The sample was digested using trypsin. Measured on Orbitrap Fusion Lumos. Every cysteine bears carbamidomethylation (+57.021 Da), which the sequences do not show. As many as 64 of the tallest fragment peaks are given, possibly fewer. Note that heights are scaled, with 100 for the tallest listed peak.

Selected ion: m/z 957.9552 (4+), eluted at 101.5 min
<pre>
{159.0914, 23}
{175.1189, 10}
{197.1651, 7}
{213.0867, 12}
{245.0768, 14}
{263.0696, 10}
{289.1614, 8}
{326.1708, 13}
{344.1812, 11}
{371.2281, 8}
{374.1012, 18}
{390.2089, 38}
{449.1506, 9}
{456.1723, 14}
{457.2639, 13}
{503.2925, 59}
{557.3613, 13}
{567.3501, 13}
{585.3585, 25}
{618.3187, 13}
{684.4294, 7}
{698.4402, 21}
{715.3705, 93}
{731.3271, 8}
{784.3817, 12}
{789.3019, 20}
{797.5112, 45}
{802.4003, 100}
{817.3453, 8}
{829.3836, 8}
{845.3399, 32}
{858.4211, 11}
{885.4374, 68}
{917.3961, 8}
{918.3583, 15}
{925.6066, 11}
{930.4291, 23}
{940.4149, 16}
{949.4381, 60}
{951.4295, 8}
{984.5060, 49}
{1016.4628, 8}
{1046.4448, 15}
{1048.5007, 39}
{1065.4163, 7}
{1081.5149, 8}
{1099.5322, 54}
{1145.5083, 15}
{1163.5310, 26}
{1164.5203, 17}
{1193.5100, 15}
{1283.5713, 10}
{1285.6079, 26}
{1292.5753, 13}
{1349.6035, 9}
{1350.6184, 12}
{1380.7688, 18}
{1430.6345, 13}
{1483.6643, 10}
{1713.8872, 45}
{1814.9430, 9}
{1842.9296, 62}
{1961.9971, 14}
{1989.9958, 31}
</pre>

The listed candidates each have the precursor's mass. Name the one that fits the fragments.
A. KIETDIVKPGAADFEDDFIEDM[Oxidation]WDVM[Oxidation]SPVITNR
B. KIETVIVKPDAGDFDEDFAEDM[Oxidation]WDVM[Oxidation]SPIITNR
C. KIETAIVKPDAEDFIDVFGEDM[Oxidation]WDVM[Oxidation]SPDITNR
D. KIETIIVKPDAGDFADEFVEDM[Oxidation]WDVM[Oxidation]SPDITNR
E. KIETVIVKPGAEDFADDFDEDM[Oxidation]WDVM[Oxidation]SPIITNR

The answer is KIETIIVKPDAGDFADEFVEDM[Oxidation]WDVM[Oxidation]SPDITNR, option D. In terms of matched b and y ions, the counts are 6 for A, 6 for B, 12 for C, 20 for D and 8 for E.

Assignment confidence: 0.99
Ions assigned: 159.0914 imm. W; 175.1189 y1; 213.0867 internal-PD; 245.0768 internal-DE; 263.0696 internal-DM[Oxidation]; 289.1614 y2; 326.1708 internal-PDI; 344.1812 internal-IET; 371.2281 b3; 390.2089 y3; 449.1506 internal-DM[Oxidation]W; 456.1723 internal-PDAGD; 457.2639 internal-IETI; 503.2925 y4; 557.3613 a5; 567.3501 b5-H2O; 585.3585 b5; 618.3187 y5; 698.4402 b6; 715.3705 y6; 797.5112 b7; 802.4003 y7; 885.4374 y8-CH4SO; 925.6066 b8; 949.4381 y8; 984.5060 y9-CH4SO; 1048.5007 y9; 1099.5322 y10-CH4SO; 1163.5310 y10; 1285.6079 y11-CH4SO; 1349.6035 y11; 1350.6184 y11 isotope; 1380.7688 b13; 1713.8872 b16; 1814.9430 a17; 1842.9296 b17; 1989.9958 b18